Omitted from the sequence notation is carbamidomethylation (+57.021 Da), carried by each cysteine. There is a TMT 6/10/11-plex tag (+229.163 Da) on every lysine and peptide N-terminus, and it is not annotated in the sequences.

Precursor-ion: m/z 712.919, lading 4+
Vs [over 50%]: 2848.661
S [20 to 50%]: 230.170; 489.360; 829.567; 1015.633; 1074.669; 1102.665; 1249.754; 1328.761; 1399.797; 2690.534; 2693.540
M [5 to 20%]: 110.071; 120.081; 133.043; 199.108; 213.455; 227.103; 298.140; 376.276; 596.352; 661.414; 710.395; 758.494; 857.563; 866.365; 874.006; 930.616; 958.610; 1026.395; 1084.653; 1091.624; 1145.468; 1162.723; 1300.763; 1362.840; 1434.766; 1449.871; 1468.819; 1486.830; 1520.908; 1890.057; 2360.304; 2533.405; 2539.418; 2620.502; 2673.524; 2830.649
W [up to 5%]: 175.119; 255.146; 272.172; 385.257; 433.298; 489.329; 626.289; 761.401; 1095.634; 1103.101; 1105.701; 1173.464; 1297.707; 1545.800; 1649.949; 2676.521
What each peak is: y(1) +K = 376.276, y(2) +L = 489.360, y(4) +GD = 661.414, y(6) +SK = 1105.701, y(7) +G = 1162.723, y(8) +S = 1249.754, y(9) +I = 1362.840, y(10) +S = 1449.871, y(11) +A = 1520.908, y(12) +E = 1649.949, y(13)^2+ +P = 874.006, b(4) = 758.494, b(5) +V = 857.563, b(6) +T = 958.610, b(7) +G = 1015.633, b(8) +S = 1102.665, b(10) +PE = 1328.761, b(11) +A = 1399.797, b(12) +S = 1486.830, b(19) = 2360.304, b(8)-18 = 1084.653, b(12)-18 = 1468.819, a(5) = 829.567, a(6) = 930.616, a(8) = 1074.669, a(10) = 1300.763, parent = 2848.661, int. PEA = 298.140, whole tag = 230.170
Plausible peptides:
#1 GKGGVTGSPEASISGSKGDLK (confident, 99%)
Molecular formula: C112[13C]16H218N28[15N]4O39
Monoisotopic mass: 2847.6477 Da
Matched intensity: 65%
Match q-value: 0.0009
From protein: Neuroblast differentiation-associated protein AHNAK (AHNAK, Q09666)
Location: 5724-5744
Neutral mass: 2847.647 Da
Order not fixed by the main ion series: G1-G4, S16-K17, G18-D19

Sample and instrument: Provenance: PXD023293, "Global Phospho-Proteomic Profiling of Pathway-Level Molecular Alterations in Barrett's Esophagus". The specimen is from Homo sapiens. The sample: material: esophageal biopsy; multiplexed: Barrett's esophagus, paired adjacent normal and non-Barrett's control biopsies. The sample was digested using trypsin. Instrument | Q Exactive HF-X. Fragment m/z values are singly charged equivalents where a charge could be assigned, and as recorded otherwise.